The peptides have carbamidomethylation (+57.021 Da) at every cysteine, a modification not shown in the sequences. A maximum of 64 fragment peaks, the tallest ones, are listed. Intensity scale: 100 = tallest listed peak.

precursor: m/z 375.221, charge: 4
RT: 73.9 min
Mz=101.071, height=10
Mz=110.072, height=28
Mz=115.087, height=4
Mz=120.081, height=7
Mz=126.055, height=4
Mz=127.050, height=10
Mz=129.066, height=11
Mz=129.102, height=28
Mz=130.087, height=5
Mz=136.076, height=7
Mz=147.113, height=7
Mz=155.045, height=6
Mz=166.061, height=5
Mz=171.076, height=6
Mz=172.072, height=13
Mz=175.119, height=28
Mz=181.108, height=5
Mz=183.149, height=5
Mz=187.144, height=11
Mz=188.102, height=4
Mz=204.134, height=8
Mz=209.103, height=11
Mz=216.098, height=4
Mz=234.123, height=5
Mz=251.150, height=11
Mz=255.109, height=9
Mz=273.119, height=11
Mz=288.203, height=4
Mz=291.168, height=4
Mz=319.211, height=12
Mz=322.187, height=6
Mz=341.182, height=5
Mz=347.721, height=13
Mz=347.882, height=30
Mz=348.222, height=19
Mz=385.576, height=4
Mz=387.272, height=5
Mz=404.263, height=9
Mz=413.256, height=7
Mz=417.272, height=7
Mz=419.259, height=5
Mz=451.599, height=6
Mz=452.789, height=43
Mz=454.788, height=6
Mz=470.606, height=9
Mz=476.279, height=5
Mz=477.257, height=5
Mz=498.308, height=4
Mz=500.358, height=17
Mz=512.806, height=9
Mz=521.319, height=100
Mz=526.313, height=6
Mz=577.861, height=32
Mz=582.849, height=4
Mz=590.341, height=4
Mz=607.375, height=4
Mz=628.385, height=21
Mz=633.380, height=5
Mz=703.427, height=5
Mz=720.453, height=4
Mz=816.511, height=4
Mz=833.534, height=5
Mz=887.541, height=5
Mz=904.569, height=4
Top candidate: AGNTIHAILLYRR 99%
Modified residues: none | Calculated monoisotopic mass: 1496.8576 Da | Share of listed intensity explained: 64% | Cleavages seen: 9 of 12 | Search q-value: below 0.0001 | Species: Mus musculus | Order taken from the database: L9-R12
Peak assignments: a2 at 101.071; immonium H at 110.072; b2 at 129.066; immonium Y at 136.076; int. GN at 172.072; y1 at 175.119; int. HA-CO at 181.108; int. NT-CO at 188.102; int. HA at 209.103; int. NT at 216.098; int. IH at 251.150; int. GNT-H2O at 255.109; int. GNT at 273.119; int. IHA at 322.187; y8³⁺ at 347.882; y9³⁺ at 385.576; y6²⁺ at 417.272; y10³⁺ at 419.259; y7²⁺ at 452.789; y12³⁺ at 476.279; y3-NH3 at 477.257; y8-NH3²⁺ at 512.806; y8²⁺ at 521.319; y9²⁺ at 577.861; y4-NH3 at 590.341; y10²⁺ at 628.385; y5-NH3 at 703.427; y5 at 720.453; y6-NH3 at 816.511; y6 at 833.534; y7-NH3 at 887.541; y7 at 904.569

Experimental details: Sample organism: Mus musculus. Recorded for this sample: genotype: wild type; material: kidney; extract: integral membrane fraction (carbonate-extracted); time: adult. The proteins were cleaved with trypsin.